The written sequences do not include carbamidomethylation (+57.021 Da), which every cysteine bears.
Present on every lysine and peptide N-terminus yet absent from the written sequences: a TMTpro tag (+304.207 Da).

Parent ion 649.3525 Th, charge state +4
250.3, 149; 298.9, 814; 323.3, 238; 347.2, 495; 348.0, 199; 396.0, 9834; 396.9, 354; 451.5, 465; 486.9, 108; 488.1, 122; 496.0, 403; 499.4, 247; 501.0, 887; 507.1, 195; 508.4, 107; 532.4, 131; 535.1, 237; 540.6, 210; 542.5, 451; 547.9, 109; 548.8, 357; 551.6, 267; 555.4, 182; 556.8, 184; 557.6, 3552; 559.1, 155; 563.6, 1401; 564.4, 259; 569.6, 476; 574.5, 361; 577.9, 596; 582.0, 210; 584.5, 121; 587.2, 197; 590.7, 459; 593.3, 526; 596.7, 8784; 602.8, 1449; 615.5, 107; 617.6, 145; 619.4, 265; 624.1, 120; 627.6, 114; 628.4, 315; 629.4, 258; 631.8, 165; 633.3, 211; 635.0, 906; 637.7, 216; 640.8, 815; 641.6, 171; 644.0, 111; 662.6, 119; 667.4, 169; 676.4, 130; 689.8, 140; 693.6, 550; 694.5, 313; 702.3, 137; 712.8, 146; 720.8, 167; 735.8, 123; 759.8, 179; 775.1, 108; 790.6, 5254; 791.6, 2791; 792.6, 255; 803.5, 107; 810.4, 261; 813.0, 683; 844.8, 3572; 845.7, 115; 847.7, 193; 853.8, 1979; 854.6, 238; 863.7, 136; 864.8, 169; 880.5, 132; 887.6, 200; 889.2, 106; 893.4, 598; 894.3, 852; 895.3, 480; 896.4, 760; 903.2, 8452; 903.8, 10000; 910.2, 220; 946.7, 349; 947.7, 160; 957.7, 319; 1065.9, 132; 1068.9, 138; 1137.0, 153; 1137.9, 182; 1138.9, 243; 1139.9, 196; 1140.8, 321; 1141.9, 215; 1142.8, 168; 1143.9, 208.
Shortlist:
#1 TLSSPSNRPSGETSVPPPPAVGR 98%
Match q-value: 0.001; Taxon: Homo sapiens; Residues whose order the peaks leave open: T1-S4, S6-R8, P9-S14, V15-P17, P19-R23
Matched peaks: 396.0 is y8 2+ or b5 2+ | 596.7 is y6 | 903.2 is y18 2+ or b15 2+ | 790.6 is y8 or b5 | 844.8 is b14-H2O 2+ | 853.8 is b14 2+ | 602.8 is y18 3+ | 635.0 is y19 3+ | 894.3 is b15-H2O 2+ or y18-H2O 2+ | 298.9 is y6 2+ | 574.5 is b8 2+ | 499.4 is y5

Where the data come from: The specimen is from Homo sapiens. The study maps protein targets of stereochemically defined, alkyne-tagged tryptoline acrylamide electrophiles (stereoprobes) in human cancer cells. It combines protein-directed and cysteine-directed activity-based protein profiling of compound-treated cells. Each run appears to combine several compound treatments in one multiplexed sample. The sample: strain: Ramos; material: cells. For digestion, trypsin was used. Fragmentation was carried out by CID. Fragment m/z values are accurate only to about 0.5.